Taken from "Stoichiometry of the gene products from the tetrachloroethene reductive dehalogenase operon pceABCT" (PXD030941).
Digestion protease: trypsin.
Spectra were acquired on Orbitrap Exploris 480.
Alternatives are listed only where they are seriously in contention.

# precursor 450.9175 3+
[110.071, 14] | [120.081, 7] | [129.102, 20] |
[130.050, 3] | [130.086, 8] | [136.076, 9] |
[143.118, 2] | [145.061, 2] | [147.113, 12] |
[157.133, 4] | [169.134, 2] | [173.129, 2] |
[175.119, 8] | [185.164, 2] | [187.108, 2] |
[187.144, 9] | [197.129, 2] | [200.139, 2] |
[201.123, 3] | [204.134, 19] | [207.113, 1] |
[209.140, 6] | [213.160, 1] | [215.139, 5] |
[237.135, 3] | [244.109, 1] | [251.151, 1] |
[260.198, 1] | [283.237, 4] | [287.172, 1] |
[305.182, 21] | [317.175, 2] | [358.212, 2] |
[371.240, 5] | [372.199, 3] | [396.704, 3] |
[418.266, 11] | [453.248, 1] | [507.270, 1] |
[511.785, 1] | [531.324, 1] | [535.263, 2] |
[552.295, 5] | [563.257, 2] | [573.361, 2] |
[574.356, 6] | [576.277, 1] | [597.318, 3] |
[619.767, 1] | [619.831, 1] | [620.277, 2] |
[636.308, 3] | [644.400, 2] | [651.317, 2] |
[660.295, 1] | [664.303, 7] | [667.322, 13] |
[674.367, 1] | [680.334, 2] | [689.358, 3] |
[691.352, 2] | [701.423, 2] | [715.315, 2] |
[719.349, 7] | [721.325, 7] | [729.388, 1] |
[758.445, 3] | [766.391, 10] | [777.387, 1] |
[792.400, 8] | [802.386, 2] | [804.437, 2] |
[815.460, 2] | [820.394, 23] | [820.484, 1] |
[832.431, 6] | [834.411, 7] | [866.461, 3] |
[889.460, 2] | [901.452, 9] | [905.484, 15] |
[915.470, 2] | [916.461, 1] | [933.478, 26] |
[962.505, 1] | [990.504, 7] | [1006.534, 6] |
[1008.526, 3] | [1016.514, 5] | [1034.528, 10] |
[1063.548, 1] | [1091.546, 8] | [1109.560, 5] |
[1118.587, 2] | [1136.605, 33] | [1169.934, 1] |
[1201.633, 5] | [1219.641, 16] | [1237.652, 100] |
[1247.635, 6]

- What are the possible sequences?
  ITNRYEGVLTGK (prob. 0.99)

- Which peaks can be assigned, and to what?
  * 1237.652 = y(11)
* 1136.605 = y(10)
* 933.478 = b(8)
* 305.182 = y(3)
* 129.102 = y(1)-H2O
* 204.134 = y(2)
* 1219.641 = y(11)-H2O
* 905.484 = a(8)
* 147.113 = y(1)
* 418.266 = y(4)
* 136.076 = imm(Y)
* 187.144 = a(2)
* 130.086 = y(1)-NH3
* 834.411 = b(7)
* 574.356 = y(6)
* 215.139 = b(2)
* 866.461 = y(8)
* 201.123 = y(4)-NH3++
* 372.199 = internal TNR
* 535.263 = internal TNRY
* 197.129 = b(2)-H2O
* 185.164 = internal VL-CO
* 563.257 = internal NRYE
* 187.108 = y(2)-NH3
* 1118.587 = y(10)-H2O
* 915.470 = b(8)-H2O
* 511.785 = y(9)++
* 287.172 = y(3)-H2O
* 777.387 = b(6)
* 213.160 = internal VL

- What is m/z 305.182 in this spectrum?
  At m/z 305.182: y(3), corresponding to the last 3 residues (TGK), charge 1+.

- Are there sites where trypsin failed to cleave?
  After R4; 1 in total.

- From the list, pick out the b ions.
  b2, b6, b7 and b8.